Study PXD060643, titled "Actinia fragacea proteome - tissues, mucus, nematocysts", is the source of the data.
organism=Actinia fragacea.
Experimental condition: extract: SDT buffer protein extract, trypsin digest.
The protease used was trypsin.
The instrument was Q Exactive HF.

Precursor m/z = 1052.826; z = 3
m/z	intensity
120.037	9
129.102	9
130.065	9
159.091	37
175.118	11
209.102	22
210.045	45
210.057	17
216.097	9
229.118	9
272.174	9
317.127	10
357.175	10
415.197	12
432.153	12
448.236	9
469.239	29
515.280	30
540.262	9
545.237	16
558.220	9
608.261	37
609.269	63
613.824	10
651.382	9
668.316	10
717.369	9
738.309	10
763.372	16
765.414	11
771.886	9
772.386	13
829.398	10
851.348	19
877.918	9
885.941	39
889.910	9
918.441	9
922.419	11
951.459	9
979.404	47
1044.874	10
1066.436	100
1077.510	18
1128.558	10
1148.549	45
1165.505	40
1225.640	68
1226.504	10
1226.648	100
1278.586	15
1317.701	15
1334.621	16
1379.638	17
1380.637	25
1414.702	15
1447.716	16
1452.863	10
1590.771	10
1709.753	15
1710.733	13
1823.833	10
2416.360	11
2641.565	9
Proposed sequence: AHPQSPVTC[Carbamidomethyl]VAWLDNTTLVSGAQDC[Carbamidomethyl]C[Carbamidomethyl]LR [0.99]
Modified residues: carbamidomethylation on C9, carbamidomethylation on C25 and carbamidomethylation on C26
Matched intensity: 40%
Cleavage: one end was not made by the enzyme
Order not fixed by the main ion series: A1-H2, P3-V7, T8-V10, D14-T16, G21-A22, Q23-D24, C26-L27
Explained peaks:
1066.436	y9
979.404	y8
1148.549	b11
1165.505	y10
159.091	Imm-W
608.261	y4
1380.637	y12 iso1
209.102	b2
851.348	y6
1077.510	b10
1379.638	y12
1334.621	b12
1447.716	b13
1709.753	y15
1278.586	y11
415.197	int(WLD)
175.118	y1
216.097	int(SGA)
448.236	y3
717.369	b7